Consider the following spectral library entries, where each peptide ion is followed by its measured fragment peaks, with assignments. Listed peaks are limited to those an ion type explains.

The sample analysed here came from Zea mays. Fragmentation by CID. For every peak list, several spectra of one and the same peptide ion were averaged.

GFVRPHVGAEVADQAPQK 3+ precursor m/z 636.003
372.2164   23 [y3], 397.2255   18 [b7++], 425.7297   19 [b8++], 460.2586   14 [b4], 461.2542   32 [b9++], 525.7670   46 [b10++],
526.2730   48 [b10++ iso1], 575.3013   42 [b11++], 575.8110   36 [b11++ iso1], 610.8233   17 [b12++], 668.3358   44 [b13++], 686.3380   44 [y6],
694.3705   74 [b6], 732.3626   41 [b14++], 757.3736   100 [y7], 767.8761   15 [b15++], 793.4302   12 [b7], 851.4370   23 [y16++],
856.4404   40 [y8], 985.4800   22 [y9], 1050.5529   13 [b10], 1113.5474   20 [y11]
How sure: high, 99%

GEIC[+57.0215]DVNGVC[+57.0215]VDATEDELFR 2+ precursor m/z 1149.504
322.1807   18 [y2], 460.1784   19 [b4], 564.3053   18 [y4], 575.2034   37 [b5], 646.2744   30 [a6], 656.2598   21 [b6-H2O],
674.2712   100 [b6], 679.3296   29 [y5], 788.3128   51 [b7], 808.3718   34 [y6], 828.3068   17 [b8-NH3], 845.3353   27 [b8],
909.4191   41 [y7], 916.4063   17 [a9], 926.3908   15 [b9-H2O], 927.3765   41 [b9-NH3], 944.4013   94 [b9], 980.4557   34 [y8],
999.9175   26 [y17++], 1056.4604   18 [y18++], 1095.4810   58 [y9], 1104.4315   16 [b10], 1140.4846   31 [precursor-H2O++], 1140.9813   58 [precursor-NH3++],
1194.5479   21 [y10], 1203.4988   21 [b11], 1354.5773   53 [y11]
How sure: high, 99%

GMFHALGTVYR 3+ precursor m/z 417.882
258.1371   12 [GTV internal], 285.1291   26 [FH internal], 321.1483   15 [y2-NH3], 338.1744   49 [y2], 356.1662   20 [FHA internal], 357.1639   10 [FHA internal iso1],
416.1662   10 [MFH internal], 437.2444   51 [y3], 445.1990   13 [a4], 449.7409   8 [y8-H2O++], 458.7459   22 [y8++], 473.1878   8 [b4],
516.2331   12 [a5], 532.2808   9 [y9++], 538.2886   31 [y4], 544.2253   24 [b5], 577.3005   20 [y5-H2O], 595.3107   85 [y5],
657.3069   15 [b6], 690.3745   57 [y6-H2O], 708.3908   57 [y6], 714.3290   15 [b7], 761.4185   33 [y7-H2O], 779.4292   100 [y7]
How sure: high, 99%

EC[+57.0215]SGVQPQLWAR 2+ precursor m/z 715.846
246.1511   4 [y2], 272.0638   3 [b2-H2O], 290.0745   6 [b2], 359.0948   4 [b3-H2O], 372.1811   3 [SGVQ internal], 377.1050   3 [b3],
416.1161   16 [b4-H2O], 432.2276   11 [y3], 434.1270   6 [b4], 505.1990   9 [a5], 515.1830   17 [b5-H2O], 533.1945   14 [b5],
545.3106   8 [y4], 571.3025   2 [y10++], 633.2599   3 [a6], 643.2399   7 [b6-H2O], 651.3144   3 [y11++], 661.2507   15 [b6],
673.3676   5 [y5], 706.8316   4 [precursor-H2O++], 753.3923   3 [y6-NH3], 770.4192   100 [y6], 881.4518   7 [y7-NH3], 886.3575   2 [b8],
898.4757   48 [y7], 997.5453   6 [y8], 999.4442   2 [b9], 1054.5631   12 [y9], 1141.5955   17 [y10]
How sure: high, 99%